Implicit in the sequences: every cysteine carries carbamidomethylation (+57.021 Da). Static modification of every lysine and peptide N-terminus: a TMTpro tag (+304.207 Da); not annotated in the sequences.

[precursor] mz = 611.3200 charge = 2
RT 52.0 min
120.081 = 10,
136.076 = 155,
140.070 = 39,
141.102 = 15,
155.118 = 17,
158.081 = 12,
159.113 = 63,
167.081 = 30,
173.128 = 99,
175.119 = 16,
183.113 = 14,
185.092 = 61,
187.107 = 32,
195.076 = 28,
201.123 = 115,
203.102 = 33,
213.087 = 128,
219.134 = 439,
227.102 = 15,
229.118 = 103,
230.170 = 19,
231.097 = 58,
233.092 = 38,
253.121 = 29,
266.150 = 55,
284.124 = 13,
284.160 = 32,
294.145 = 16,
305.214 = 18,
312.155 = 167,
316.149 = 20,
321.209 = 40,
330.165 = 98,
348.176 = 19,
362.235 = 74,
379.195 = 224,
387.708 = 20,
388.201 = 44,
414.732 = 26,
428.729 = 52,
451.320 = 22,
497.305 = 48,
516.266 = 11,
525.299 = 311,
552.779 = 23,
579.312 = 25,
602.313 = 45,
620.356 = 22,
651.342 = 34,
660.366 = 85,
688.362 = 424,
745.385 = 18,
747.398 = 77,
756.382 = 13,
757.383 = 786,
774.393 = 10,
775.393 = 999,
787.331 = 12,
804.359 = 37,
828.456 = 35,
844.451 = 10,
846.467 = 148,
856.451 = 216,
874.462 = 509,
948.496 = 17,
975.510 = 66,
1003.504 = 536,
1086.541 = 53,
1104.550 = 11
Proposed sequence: GYYSVETV
Confidence: 99%
Also possible: -
Molecular formula: C50[13C]7H85N9[15N]2O18; Monoisotopic mass: 1220.6250 Da; Precursor error: +0.4 ppm; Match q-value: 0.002; Measured neutral mass: 1220.625 Da; Peptide ends: one end was not made by the enzyme; Order taken from the database: none
Annotated peaks: immonium Y at 136.076, SV-CO internal at 159.113, SV internal at 187.107, y2-H2O at 201.123, ET-CO internal at 203.102, ET-H2O internal at 213.087, y2 at 219.134, VE internal at 229.118, ET internal at 231.097, intact tag at 305.214, SVE internal at 316.149, y3-H2O at 330.165, y3 at 348.176, b1 at 362.235, a2 at 497.305, y5-H2O at 516.266, b2 at 525.299, parent-H2O++ at 602.313, a3 at 660.366, b3 at 688.362, a4 at 747.398, b4-H2O at 757.383, b4 at 775.393, a5 at 846.467, b5-H2O at 856.451, b5 at 874.462, a6 at 975.510, b6 at 1003.504, b7-H2O at 1086.541, b7 at 1104.550

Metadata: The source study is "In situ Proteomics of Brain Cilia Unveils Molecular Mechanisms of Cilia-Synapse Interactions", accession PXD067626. Taxonomy: Mus musculus. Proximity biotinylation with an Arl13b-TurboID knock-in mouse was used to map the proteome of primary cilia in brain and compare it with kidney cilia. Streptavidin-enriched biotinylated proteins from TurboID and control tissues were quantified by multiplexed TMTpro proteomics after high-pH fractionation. Experimental condition: extract: streptavidin-enriched biotinylated proteins; fraction: fraction 2. Proteins were proteolysed with trypsin. For these spectra the fragmentation method was HCD.